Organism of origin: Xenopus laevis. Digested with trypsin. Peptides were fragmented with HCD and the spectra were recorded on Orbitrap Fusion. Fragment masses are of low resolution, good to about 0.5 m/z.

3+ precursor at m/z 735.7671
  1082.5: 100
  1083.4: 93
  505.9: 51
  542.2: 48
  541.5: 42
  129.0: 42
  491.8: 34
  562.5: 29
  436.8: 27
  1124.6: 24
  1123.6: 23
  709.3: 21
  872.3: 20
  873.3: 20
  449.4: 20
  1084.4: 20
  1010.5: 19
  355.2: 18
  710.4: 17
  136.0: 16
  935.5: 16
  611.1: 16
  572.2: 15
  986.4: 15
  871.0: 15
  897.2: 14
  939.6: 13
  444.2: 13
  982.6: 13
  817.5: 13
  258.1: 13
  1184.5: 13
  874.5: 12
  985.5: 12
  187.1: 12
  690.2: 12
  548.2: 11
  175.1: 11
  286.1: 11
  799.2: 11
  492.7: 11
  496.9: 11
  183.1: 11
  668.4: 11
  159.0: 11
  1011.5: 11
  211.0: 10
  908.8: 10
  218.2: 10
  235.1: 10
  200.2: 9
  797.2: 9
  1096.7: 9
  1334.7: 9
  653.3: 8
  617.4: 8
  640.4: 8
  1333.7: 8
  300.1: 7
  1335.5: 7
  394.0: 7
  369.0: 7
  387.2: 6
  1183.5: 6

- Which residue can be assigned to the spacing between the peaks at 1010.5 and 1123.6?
  It works out to 113.1, which fits leucine or isoleucine (L/I) (residue mass 113.1).

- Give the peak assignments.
  - 1082.5: y(9)
- 505.9: b(8) 2+
- 542.2: y(9) 2+
- 562.5: b(9) 2+
- 1123.6: b(9)
- 709.3: y(6)
- 872.3: y(7)
- 449.4: b(7) 2+
- 1010.5: b(8)
- 355.2: b(3)
- 136.0: immonium Y
- 611.1: b(10) 2+
- 572.2: y(5)
- 444.2: y(4)
- 982.6: y(16) 2+
- 817.5: b(13) 2+
- 985.5: y(8)
- 175.1: y(1)
- 1011.5: b(8) 13C
- 640.4: b(5)
- 1333.7: b(11)

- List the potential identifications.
  LKLREEQLLPIYHQVAVR
Match confidence: 99%

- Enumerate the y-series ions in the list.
  y1, y4, y5, y6, y7, y8, y9 and y16.